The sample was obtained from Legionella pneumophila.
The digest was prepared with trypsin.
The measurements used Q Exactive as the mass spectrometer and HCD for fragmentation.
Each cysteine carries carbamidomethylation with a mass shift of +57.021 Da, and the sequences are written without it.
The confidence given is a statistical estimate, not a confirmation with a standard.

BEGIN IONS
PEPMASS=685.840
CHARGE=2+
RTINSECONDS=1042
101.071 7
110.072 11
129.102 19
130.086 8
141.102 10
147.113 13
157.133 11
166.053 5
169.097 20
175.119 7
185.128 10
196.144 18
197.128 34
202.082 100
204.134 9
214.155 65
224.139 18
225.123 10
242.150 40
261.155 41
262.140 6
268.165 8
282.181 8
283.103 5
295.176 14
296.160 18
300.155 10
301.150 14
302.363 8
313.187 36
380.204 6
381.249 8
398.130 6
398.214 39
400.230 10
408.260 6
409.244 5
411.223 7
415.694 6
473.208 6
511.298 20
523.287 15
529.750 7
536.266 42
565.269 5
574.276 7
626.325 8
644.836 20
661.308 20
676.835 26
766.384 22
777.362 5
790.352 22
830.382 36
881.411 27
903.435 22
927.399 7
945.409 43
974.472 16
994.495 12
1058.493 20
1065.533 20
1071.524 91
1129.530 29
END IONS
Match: QLALDGM(+15.99)DIHGGK 0.99
Chemical formula: C57H95N17O20S
Calculated mass: 1369.6660 Da
Backbone bonds with an ion: 10 of 12
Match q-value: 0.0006
Residues the ladder does not order: Q1-L2, G6-M7
Annotated peaks:
m/z 101.071: a1
m/z 110.072: imm H
m/z 129.102: y1-H2O
m/z 130.086: y1-NH3
m/z 147.113: y1
m/z 157.133: internal LA-CO
m/z 185.128: internal LA
m/z 204.134: y2
m/z 214.155: a2
m/z 224.139: b2-H2O
m/z 225.123: b2-NH3
m/z 242.150: b2
m/z 261.155: y3
m/z 295.176: b3-H2O
m/z 296.160: b3-NH3
m/z 300.155: internal ALD
m/z 313.187: b3
m/z 380.204: y4-H2O
m/z 398.214: y4
m/z 408.260: b4-H2O
m/z 409.244: b4-NH3
m/z 415.694: y8++
m/z 473.208: y9++
m/z 511.298: y5
m/z 523.287: b5-H2O
m/z 529.750: y10++
m/z 565.269: y11++
m/z 626.325: y6
m/z 676.835: precursor-H2O++
m/z 766.384: y8-CH4SO
m/z 830.382: y8
m/z 881.411: y9-CH4SO
m/z 927.399: y9-H2O
m/z 945.409: y9
m/z 994.495: y10-CH4SO
m/z 1058.493: y10
m/z 1065.533: y11-CH4SO
m/z 1129.530: y11